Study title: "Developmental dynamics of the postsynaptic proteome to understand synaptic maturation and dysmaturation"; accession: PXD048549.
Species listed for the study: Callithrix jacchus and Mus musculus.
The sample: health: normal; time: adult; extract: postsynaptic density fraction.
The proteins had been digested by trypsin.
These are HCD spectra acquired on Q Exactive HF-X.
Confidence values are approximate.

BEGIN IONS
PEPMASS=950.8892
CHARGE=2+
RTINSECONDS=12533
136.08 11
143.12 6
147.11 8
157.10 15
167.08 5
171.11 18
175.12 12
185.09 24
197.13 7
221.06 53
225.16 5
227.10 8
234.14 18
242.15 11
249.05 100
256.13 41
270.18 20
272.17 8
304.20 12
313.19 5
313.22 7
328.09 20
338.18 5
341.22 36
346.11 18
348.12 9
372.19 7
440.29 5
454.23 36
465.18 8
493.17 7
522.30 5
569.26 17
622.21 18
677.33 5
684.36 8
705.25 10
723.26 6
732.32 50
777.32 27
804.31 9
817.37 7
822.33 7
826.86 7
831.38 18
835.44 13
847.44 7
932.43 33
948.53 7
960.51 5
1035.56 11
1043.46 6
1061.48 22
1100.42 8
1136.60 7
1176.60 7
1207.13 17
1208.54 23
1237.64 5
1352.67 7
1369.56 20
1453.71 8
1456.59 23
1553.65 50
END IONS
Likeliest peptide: SC[Carboxymethyl]VPSC[Carboxymethyl]FETVYDGYSK (99%)
Theoretical neutral mass: 1899.7543 Da
Matched intensity: 63%
Backbone bonds with an ion: 13 of 15
Order taken from the database: S1-C2, G13-Y14
Peak labels:
ion	m/z
y1	147.11
y2	234.14
y4	454.23
y5	569.26
y6	732.32
y7	831.38
y8	932.43
y9	1061.48
y10	1208.54
y11	1369.56
y12	1456.59
y13	1553.65
y13 2+	777.32
y14 2+	826.86
b2	249.05
b3	348.12
y9-H2O	1043.46
a2	221.06
internal PS-CO	157.10
internal PS-H2O	167.08
internal PS	185.09
internal VP	197.13
internal PSC[Carboxymethyl]-H2O	328.09
internal PSC[Carboxymethyl]	346.11
internal PSC[Carboxymethyl]F	493.17
internal PSC[Carboxymethyl]FE	622.21
imm Y	136.08
Further peaks fit a co-eluting peptide: VAVAVPNRPPDAVLTDTTSLNQAALYR, charge 3, m/z 951.52; its peaks: b2 171.11, y1 175.12, b3 270.18, y2 338.18, b4 341.22, b5 440.29, y4 522.30, y7 835.44, y8 948.53, y9 1035.56, y10 1136.60